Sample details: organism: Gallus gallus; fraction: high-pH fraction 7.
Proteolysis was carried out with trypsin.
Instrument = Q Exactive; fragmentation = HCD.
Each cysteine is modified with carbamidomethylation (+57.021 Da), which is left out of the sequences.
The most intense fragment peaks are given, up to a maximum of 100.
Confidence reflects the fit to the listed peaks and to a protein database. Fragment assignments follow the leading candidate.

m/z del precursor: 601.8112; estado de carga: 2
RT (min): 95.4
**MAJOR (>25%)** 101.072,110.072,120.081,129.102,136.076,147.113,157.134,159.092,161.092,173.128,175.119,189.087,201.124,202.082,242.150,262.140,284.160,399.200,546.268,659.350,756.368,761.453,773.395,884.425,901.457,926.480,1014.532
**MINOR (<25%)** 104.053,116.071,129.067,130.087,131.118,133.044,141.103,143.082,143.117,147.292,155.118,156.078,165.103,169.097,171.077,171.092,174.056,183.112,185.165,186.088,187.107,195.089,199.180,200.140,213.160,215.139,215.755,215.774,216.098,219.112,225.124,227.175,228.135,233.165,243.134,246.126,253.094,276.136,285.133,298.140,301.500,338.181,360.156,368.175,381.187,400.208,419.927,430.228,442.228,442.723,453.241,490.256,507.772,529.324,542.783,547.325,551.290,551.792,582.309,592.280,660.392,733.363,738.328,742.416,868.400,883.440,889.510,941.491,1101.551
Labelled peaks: 101.072 is immonium Q; 110.072 is immonium H; 120.081 is immonium F; 129.102 is y(1)-H2O+; 130.087 is y(1)-NH3+; 147.113 is y(1)+; 161.092 is a(2)+; 171.077 is b(2)-H2O+; 173.128 is int. SL-CO; 183.112 is int. SL-H2O; 189.087 is b(2)+; 200.140 is int. NL-CO; 201.124 is int. SL; 228.135 is int. NL; 242.150 is int. LQ; 253.094 is int. HD; 262.140 is y(2)+; 284.160 is b(3)-H2O+; 285.133 is int. FH; 381.187 is y(3)-H2O+; 399.200 is y(3)+; 430.228 is b(4)+; 442.228 is y(7)-H2O++; 442.723 is y(7)-NH3++; 507.772 is y(8)++; 542.783 is y(9)-NH3++; 546.268 is y(4)+; 551.290 is y(9)++; 551.792 is y(9)++ isotope; 659.350 is y(5)+; 756.368 is y(6)-NH3+; 773.395 is y(6)+; 883.440 is y(7)-H2O+; 884.425 is y(7)-NH3+; 901.457 is y(7)+; 941.491 is b(8)+; 1014.532 is y(8)+
Best hit: TSLQNLFHDK
Confidence: 0.99
Next best: -
PTMs: none | Calculated monoisotopic mass: 1201.6091 Da | Explained intensity: 63% | Protein match: Ubiquitin carboxyl-terminal hydrolase 48 (USP48, Q5ZM45) | Protein's organism: Gallus gallus | Measured neutral mass: 1201.608 Da